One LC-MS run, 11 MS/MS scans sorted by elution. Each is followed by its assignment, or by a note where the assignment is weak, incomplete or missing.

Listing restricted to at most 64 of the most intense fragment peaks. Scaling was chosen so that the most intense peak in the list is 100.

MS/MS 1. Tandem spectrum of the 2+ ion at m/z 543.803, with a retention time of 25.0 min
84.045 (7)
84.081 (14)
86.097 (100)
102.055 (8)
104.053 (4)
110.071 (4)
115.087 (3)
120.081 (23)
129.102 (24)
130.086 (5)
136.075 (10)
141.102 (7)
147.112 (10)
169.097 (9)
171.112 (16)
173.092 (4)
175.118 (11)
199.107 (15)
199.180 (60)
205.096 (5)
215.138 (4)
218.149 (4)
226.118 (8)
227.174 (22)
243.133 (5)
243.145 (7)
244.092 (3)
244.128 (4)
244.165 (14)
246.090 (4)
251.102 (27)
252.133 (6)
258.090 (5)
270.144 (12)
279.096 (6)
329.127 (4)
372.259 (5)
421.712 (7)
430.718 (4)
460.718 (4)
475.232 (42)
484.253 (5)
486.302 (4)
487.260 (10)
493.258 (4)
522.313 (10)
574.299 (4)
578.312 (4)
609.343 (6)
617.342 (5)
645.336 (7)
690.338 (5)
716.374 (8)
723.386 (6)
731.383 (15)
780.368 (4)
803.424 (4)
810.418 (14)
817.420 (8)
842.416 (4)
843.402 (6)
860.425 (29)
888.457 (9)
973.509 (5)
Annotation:
- imm L/I, 86.097
- a2+, 199.180
- y7+, 860.425
- y1-H2O+, 129.102
- b2+, 227.174
- y6+, 731.383
- y2+, 244.165
- imm K-NH3, 84.081
- y1+, 147.112
- y8++, 487.260
- imm E, 102.055
- int NK, 243.145
- imm E-H2O, 84.045
- y7-H2O++, 421.712
- y7-NH3+, 843.402
- y5+, 617.342
- int LE, 243.133
- y1-NH3+, 130.086
- y3+, 372.259
- y8+, 973.509
- y7-H2O+, 842.416
- int LE-CO, 215.138
- y4+, 486.302
- int NM, 246.090
- y7++, 430.718
- imm M, 104.053
- int EN, 244.092
Peptide: LLENMNKPK [99%]
Mods: none; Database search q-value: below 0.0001; Source protein: Mixed lineage kinase domain like pseudokinase (MLKL, A0A671U353); Observed mass: 1085.591 Da; Residues the ladder does not order: none
Another precursor seems to contribute: DYSNSPLHR/2 at m/z 544.76, with y1+ 175.118, b2+ 279.096, y4+ 522.313, y5+ 609.343, y6+ 723.386, y7+ 810.418

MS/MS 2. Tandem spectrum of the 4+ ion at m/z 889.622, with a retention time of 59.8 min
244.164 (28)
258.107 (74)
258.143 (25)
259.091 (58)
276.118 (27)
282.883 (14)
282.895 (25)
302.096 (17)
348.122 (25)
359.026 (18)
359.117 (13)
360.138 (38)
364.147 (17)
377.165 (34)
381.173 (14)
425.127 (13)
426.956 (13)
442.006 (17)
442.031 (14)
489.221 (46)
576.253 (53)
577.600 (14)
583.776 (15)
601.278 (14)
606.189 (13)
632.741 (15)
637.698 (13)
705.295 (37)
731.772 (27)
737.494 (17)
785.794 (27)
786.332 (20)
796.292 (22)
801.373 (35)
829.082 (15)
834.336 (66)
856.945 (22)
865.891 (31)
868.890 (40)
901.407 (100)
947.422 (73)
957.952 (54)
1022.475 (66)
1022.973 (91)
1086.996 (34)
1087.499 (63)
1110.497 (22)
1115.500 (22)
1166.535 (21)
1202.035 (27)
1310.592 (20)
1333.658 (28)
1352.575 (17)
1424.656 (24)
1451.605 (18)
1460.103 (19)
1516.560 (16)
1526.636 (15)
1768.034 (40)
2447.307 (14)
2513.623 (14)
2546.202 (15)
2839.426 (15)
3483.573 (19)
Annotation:
- b15++, 901.407
- b17++ M+1, 1022.973
- y2-H2O+, 258.107
- b17++, 1022.475
- b18++ M+1, 1087.499
- y2-NH3+, 259.091
- b16++, 957.952
- y3-NH3+, 360.138
- b13++, 801.373
- y3+, 377.165
- b18++, 1086.996
- b14++, 865.891
- y2+, 276.118
- int ESM, 348.122
- b19++, 1115.500
- b26++, 1460.103
- b26-NH3++, 1451.605
- int DGE, 302.096
- b3+, 364.147
- b15+++, 601.278
- b14+++, 577.600
- int EGGD, 359.117
Peptide: AYEKPPERKEEEDEALEEGGDGEDESMETQE [90%]
Mods: none; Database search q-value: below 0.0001; Observed mass: 3554.459 Da; Residues the ladder does not order: A1-E3, K4-D13, G20-S26, M27-E28, Q30-E31

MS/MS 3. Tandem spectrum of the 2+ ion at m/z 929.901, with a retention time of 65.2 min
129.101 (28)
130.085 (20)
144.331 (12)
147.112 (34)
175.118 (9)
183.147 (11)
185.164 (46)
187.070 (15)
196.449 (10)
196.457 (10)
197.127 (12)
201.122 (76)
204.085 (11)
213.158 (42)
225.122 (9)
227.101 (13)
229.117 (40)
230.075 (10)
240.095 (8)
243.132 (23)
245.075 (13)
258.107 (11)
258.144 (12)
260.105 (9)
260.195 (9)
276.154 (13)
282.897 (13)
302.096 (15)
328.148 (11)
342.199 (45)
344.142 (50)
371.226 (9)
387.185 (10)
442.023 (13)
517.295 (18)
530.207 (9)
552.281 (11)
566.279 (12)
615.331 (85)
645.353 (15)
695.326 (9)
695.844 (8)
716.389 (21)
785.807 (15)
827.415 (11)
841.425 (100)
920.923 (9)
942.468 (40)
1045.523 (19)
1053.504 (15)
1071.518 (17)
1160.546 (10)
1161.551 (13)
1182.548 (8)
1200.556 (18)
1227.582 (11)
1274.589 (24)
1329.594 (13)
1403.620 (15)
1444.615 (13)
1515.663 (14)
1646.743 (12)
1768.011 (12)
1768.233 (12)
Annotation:
- y7+, 841.425
- y5+, 615.331
- a2+, 201.122
- b3+, 344.142
- b2+, 229.117
- y8+, 942.468
- y1+, 147.112
- y1-H2O+, 129.101
- int IE, 243.132
- y1-NH3+, 130.085
- y10+, 1200.556
- y9+, 1071.518
- int DA, 187.070
- int DAD, 302.096
- y9-H2O+, 1053.504
- y13+, 1515.663
- y11+, 1329.594
- int PE, 227.101
- y12+, 1444.615
- y2+, 276.154
- int DE, 245.075
- int PEPIE, 566.279
- y2-H2O+, 258.144
- int ETP, 328.148
- y3-H2O+, 387.185
- int IE-H2O, 225.122
- b5+, 530.207
- y10-H2O+, 1182.548
Peptide: DIDADEEETPEPIEEK [90%]
Mods: none; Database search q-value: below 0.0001; Source protein: Sterile alpha motif domain containing 9 like (LOC115576357, A0A671X4C0); Observed mass: 1857.787 Da; Residues the ladder does not order: D1-I2, P10-E11, P12-E14

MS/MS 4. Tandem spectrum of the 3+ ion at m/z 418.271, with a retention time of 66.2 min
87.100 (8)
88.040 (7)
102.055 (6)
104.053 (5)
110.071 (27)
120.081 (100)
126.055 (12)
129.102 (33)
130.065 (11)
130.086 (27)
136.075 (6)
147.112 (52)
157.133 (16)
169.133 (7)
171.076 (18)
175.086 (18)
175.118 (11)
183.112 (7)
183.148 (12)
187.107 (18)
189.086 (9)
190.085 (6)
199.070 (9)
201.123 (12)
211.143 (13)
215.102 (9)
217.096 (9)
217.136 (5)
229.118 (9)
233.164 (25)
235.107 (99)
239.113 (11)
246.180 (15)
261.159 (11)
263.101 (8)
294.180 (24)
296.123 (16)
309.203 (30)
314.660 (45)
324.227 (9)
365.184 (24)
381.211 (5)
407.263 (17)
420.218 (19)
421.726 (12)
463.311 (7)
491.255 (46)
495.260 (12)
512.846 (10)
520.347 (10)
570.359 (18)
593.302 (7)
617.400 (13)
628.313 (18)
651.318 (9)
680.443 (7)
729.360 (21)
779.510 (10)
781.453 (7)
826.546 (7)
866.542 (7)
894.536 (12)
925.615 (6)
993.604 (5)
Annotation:
- y1+, 147.112
- y1-H2O+, 129.102
- y1-NH3+, 130.086
- y10++, 570.359
- y2+, 246.180
- b8+, 894.536
- a2+, 201.123
- y9++, 512.846
- b2+, 229.118
- imm D, 88.040
- y8++, 463.311
- b7+, 781.453
- y7+, 826.546
- a8+, 866.542
- y8+, 925.615
Peptide: IDVVTRPLIVK [99%]
Mods: none; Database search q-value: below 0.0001; Observed mass: 1251.791 Da; Residues the ladder does not order: T5-P7
Another precursor seems to contribute: DFFLTHASSAR/3 at m/z 417.88, with y1+ 175.118, b2+ 263.101, y4+ 420.218, y5+ 491.255, y6+ 628.313, y7+ 729.360

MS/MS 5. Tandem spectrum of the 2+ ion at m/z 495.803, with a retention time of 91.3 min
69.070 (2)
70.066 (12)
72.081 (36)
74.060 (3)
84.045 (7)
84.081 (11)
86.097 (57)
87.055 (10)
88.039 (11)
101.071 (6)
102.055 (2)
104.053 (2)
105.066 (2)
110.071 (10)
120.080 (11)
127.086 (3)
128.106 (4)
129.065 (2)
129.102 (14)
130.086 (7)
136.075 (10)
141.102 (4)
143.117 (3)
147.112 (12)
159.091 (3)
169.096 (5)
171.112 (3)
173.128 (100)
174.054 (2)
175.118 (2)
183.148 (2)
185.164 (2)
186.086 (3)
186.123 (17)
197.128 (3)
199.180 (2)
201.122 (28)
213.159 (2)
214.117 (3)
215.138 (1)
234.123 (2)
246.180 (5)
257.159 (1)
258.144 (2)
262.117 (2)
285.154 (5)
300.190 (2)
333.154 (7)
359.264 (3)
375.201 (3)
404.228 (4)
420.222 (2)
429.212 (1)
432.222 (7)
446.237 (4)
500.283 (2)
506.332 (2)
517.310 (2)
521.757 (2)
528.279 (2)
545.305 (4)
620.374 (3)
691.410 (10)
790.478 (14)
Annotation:
- a2+, 173.128
- imm L/I, 86.097
- imm V, 72.081
- b2+, 201.122
- y7+, 790.478
- y1-H2O+, 129.102
- y1+, 147.112
- imm K-NH3, 84.081
- imm F, 120.080
- imm N, 87.055
- y6+, 691.410
- int VANF, 432.222
- int ANF, 333.154
- y1-NH3+, 130.086
- int VAN, 285.154
- y2+, 246.180
- int ANFI, 446.237
- y5+, 620.374
- int VA-CO, 143.117
- int AN, 186.086
- int NFI, 375.201
- y3+, 359.264
- int VA, 171.112
- int NF, 262.117
- int IV-CO, 185.164
- b3+, 300.190
- y4+, 506.332
- int NF-CO, 234.123
- int IV, 213.159
Peptide: SIVANFIVK [65%]; else SLVANFIVK [30%]
Observed mass: 989.591 Da

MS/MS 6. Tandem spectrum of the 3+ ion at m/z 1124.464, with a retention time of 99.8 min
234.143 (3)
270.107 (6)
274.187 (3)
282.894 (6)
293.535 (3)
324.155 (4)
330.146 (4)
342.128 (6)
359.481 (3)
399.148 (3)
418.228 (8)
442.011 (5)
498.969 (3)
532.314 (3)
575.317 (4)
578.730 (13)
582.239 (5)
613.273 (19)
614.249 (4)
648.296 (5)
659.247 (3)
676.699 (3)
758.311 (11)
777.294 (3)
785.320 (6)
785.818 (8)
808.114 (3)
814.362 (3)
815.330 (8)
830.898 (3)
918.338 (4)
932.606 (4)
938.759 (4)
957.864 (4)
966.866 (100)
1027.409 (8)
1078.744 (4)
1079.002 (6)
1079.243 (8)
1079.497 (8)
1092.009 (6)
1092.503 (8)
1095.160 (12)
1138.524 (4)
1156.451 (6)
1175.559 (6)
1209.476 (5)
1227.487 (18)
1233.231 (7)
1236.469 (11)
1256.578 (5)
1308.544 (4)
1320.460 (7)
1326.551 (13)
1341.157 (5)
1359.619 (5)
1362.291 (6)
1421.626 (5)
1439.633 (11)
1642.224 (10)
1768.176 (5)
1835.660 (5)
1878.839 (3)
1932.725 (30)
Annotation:
- y16++, 966.866
- y16+, 1932.725
- y5+, 613.273
- b13+, 1227.487
- b14+, 1326.551
- b15+, 1439.633
- b8+, 758.311
- y10+, 1236.469
- b9+, 815.330
- b11+, 1027.409
- b12+, 1156.451
- y7+, 785.320
- int GPD, 270.107
- int PDE, 342.128
- b13-H2O+, 1209.476
- y15+, 1835.660
- int PPEEE, 582.239
- b15-H2O+, 1421.626
- y15++, 918.338
- y16-H2O++, 957.864
- b14-H2O+, 1308.544
- int PPE, 324.155
- int GPDE, 399.148
Peptide: VPTC(cam)GDGAGPDEAVIPPEEEDC(cam)YQGDGMSYR [85%]
Mods: carbamidomethylation on C4 and carbamidomethylation on C22; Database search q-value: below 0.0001; Source protein: Plasminogen (PLG, A0A671V657); Observed mass: 3370.370 Da; Residues the ladder does not order: V1-A8, P10-D11, P17-D21, C22-Q24, G25-D26, G27-R31

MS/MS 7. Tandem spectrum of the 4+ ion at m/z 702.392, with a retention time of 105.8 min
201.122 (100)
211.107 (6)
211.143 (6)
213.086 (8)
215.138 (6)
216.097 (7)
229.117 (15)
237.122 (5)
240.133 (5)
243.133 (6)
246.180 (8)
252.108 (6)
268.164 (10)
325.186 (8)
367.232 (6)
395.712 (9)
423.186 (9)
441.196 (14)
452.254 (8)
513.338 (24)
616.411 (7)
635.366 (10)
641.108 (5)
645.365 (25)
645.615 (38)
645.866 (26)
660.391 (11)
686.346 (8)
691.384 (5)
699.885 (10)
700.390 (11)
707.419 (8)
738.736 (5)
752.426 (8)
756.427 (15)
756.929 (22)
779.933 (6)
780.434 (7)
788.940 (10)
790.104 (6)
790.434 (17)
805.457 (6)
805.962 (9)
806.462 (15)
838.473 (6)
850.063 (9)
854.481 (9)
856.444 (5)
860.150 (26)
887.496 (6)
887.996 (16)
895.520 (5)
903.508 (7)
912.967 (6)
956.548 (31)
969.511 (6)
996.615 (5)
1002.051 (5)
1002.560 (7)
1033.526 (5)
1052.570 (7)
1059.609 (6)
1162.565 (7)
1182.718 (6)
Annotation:
- a2+, 201.122
- y23++++ M+1, 645.615
- y23++++ M+2, 645.866
- y23+++, 860.150
- y23++++, 645.365
- y5+, 513.338
- y21+++ M+1, 790.434
- b2+, 229.117
- y12++, 660.391
- int PAV, 268.164
- y14++, 788.940
- y2+, 246.180
- int PIN, 325.186
- y14-NH3++, 780.434
- b2-H2O+, 211.107
- y21+++, 790.104
- y14-H2O++, 779.933
- y15++, 838.473
- y11+, 1182.718
- int PAVV, 367.232
- b15++, 856.444
- y9+, 996.615
Peptide: DIPINHSLQLVQEHSVQNLKPAVVK [90%]
Mods: none; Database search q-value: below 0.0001; Observed mass: 2805.539 Da; Residues the ladder does not order: D1-I2, P3-I4, N5-L10, Q12-E13, Q17-K20, P21-V23, V24-K25

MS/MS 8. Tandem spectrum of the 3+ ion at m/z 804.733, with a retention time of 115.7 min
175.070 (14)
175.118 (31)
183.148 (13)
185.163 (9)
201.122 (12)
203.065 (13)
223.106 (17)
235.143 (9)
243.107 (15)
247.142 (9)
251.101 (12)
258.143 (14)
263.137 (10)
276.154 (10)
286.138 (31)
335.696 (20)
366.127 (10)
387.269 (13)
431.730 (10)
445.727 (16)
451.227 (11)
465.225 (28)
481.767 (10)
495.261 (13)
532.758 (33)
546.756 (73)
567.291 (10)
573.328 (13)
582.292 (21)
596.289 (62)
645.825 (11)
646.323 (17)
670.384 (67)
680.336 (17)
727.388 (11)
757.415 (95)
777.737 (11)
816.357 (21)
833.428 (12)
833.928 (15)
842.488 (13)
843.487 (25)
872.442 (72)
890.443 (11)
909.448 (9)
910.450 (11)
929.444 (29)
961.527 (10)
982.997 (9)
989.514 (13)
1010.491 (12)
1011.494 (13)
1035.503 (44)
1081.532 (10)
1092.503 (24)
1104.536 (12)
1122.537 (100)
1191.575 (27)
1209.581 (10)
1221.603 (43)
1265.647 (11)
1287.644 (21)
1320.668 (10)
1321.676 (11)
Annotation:
- y10+, 1122.537
- y7+, 757.415
- b9++, 546.756
- y8+, 872.442
- y6+, 670.384
- b10++, 596.289
- y9+, 1035.503
- y11+, 1221.603
- y1+, 175.118
- b8+, 929.444
- b8++, 465.225
- b10+, 1191.575
- b9+, 1092.503
- b7+, 816.357
- y6++, 335.696
- int SY-CO, 223.106
- b12-H2O++, 680.336
- b11++ M+1, 646.323
- a2+, 175.070
- b2+, 203.065
- y3+, 387.269
- y5+, 573.328
- int SY, 251.101
- y12+ M+1, 1321.676
- b11++, 645.825
- int PLEHHL, 727.388
- y12+, 1320.668
- int SYD, 366.127
- int YV, 263.137
- int YV-CO, 235.143
Peptide: DSPLEHHLYVVSYDSPGEIVR [99%]
Mods: none; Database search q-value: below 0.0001; Source protein: dipeptidyl-peptidase IV (DPP9, A0A671VDL2); Observed mass: 2411.177 Da; Residues the ladder does not order: D1-S2, P3-H7, G17-E18, I19-V20

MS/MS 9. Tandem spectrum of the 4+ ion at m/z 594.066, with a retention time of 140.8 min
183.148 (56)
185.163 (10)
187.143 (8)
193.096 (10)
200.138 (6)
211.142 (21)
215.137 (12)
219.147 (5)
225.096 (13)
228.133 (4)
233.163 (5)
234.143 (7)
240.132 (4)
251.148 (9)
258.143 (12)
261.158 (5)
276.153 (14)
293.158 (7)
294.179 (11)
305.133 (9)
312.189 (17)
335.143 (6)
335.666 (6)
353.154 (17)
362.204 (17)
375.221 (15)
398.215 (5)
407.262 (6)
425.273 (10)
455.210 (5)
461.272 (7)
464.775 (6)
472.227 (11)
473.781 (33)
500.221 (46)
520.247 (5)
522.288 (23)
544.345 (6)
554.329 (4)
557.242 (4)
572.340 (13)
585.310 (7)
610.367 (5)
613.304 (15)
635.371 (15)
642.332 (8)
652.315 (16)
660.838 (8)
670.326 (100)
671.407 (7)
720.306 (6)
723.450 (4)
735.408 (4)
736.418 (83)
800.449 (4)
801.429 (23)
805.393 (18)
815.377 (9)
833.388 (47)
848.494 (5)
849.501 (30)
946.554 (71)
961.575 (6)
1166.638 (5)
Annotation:
- y7+, 801.429
- a2+, 185.163
- y12++, 660.838
- y2+, 234.143
- b5+, 610.367
- b6+, 723.450
Peptide: VLLHFIQDSPGDHLPLEDISK [90%]
Mods: none; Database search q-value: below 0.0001; Source protein: Prostamide/prostaglandin F synthase (prxl2b, A0A671W319); Observed mass: 2372.235 Da; Residues the ladder does not order: V1-F5, Q7-S9, P10-L14, P15-I19, S20-K21

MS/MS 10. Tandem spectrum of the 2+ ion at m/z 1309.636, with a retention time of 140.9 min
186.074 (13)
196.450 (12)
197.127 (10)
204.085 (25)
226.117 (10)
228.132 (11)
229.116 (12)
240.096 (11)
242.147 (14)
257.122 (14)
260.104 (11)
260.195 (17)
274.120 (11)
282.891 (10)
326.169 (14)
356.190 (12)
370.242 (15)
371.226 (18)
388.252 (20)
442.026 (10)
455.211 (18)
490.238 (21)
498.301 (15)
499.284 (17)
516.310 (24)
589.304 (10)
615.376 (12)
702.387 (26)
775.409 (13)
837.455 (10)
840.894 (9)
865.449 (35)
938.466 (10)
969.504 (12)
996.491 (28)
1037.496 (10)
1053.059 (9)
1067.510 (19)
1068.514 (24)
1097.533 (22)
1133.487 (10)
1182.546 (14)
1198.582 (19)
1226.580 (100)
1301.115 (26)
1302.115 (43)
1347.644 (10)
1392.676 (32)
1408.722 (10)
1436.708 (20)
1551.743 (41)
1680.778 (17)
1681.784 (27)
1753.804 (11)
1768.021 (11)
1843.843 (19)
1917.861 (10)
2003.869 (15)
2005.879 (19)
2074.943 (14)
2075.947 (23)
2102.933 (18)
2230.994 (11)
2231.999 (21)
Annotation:
- b10+, 1226.580
- b13+, 1551.743
- b7+, 865.449
- y11+, 1392.676
- b8+, 996.491
- b14+ M+1, 1681.784
- precursor-NH3++, 1301.115
- b6+, 702.387
- y8+ M+1, 1068.514
- y4+, 516.310
- a17+ M+1, 2075.947
- b9+, 1097.533
- b4+, 490.238
- b18+ M+1, 2231.999
- y3+, 388.252
- b12+, 1436.708
- b15+, 1843.843
- a10+, 1198.582
- y8+, 1067.510
- int EPID, 455.211
- b17+, 2102.933
- y3-NH3+, 371.226
- b14+, 1680.778
- y2+, 260.195
- y4-NH3+, 499.284
- y3-H2O+, 370.242
- b16+, 2003.869
- y4-H2O+, 498.301
- a17+, 2074.943
- int QQ, 257.122
- y9+, 1182.546
- int PID, 326.169
- int QL, 242.147
- y6+, 775.409
- int EV, 229.116
- int VQQ, 356.190
- y5+, 615.376
- int C(cam)V, 260.104
- int VQ, 228.132
- b18+, 2230.994
- y14+, 1753.804
- b5+, 589.304
- y7+, 938.466
- a7+, 837.455
- a12+, 1408.722
- b14++, 840.894
Peptide: RGFEVLYMTEPIDEYC(cam)VQQLK [99%]
Mods: carbamidomethylation on C16; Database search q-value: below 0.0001; Observed mass: 2617.257 Da; Residues the ladder does not order: R1-E4, P11-I12, L20-K21

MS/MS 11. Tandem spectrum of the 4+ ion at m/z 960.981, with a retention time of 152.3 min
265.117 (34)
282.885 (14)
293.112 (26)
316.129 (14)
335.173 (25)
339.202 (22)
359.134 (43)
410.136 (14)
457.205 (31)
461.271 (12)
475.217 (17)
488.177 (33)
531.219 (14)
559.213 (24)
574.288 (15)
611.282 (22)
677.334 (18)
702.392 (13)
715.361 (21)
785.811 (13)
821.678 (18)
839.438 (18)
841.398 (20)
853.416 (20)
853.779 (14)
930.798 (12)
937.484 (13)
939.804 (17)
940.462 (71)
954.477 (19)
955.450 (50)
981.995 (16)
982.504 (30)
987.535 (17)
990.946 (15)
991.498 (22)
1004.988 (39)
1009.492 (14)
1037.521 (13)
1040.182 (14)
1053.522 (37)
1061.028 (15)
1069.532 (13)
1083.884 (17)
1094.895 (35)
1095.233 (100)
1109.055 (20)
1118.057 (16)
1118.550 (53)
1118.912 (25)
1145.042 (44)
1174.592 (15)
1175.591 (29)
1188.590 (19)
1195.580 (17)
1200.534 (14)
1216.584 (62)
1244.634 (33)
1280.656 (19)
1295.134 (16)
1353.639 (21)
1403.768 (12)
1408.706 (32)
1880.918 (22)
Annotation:
- y29+++ M+1, 1095.233
- y17++, 940.462
- y10+, 1216.584
- b3+, 359.134
- y9+, 1053.522
- y29+++, 1094.895
- b4+, 488.177
- b23++, 1244.634
- y25++, 1408.706
- y3+, 335.173
- b5+, 559.213
- int PQI, 339.202
- y5+, 611.282
- y11+, 1353.639
- y7+, 853.416
- b20++, 1109.055
- b32+++, 1188.590
- y11++, 677.334
- a5+, 531.219
Peptide: DGWEAPQIKPFQNLSLHPASSALHYSIELFEGMK [90%]
Mods: none; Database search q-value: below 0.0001; Source protein: Branched-chain-amino-acid aminotransferase (BCAT2, A0A671XD21); Observed mass: 3839.895 Da; Residues the ladder does not order: D1-W3, P6-K9, P10-H17, P18-S20, S21-L23, S26-I27, E28-L29, F30-E31, M33-K34

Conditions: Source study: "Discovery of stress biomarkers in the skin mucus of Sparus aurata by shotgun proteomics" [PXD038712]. The origin of the sample is Sparus aurata. Conditions of this sample: material: skin mucus; treatment: hypoxia. The proteins underwent trypsin digestion. Spectra from Q Exactive.